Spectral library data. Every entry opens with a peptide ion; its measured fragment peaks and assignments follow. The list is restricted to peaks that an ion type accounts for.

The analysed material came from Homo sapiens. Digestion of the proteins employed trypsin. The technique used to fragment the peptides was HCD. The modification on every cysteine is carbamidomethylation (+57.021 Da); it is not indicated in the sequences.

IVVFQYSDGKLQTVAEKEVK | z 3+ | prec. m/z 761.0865
120.081[23] <imm(F)>
129.102[58] <y1-H2O>
130.087[8] <y1-NH3>
136.076[8] <imm(Y)>
147.113[13] <y1>
185.165[86] <a2>
186.123[11] <internal-GK>
213.160[100] <b2>
219.149[17] <internal-VF-CO>
242.150[12] <internal-LQ>
246.181[15] <y2>
247.144[13] <internal-VF>
276.134[31] <internal-FQ>
312.228[24] <b3>
357.213[12] <y3-H2O>
375.203[15] <internal-VFQ>
375.224[10] <y3>
439.197[6] <internal-FQY>
503.319[12] <y4>
632.362[8] <y5>
665.390[14] <y12++>
703.398[22] <y6>
722.902[6] <y13++>
757.411[5] <y14-H2O++>
766.419[16] <y14++>
802.466[9] <y7>
839.440[7] <y15-NH3++>
847.950[25] <y15++>
902.978[8] <y16-H2O++>
903.471[14] <y16-NH3++>
903.515[10] <y8>
911.981[8] <y16++>
985.514[21] <y17++>
1014.553[9] <y9-NH3>
1031.576[14] <y9>
1035.048[17] <y18++>
1144.656[20] <y10>
1329.774[13] <y12>
1444.793[5] <y13>
1531.832[15] <y14>
1694.889[9] <y15>
Est. probability: 99%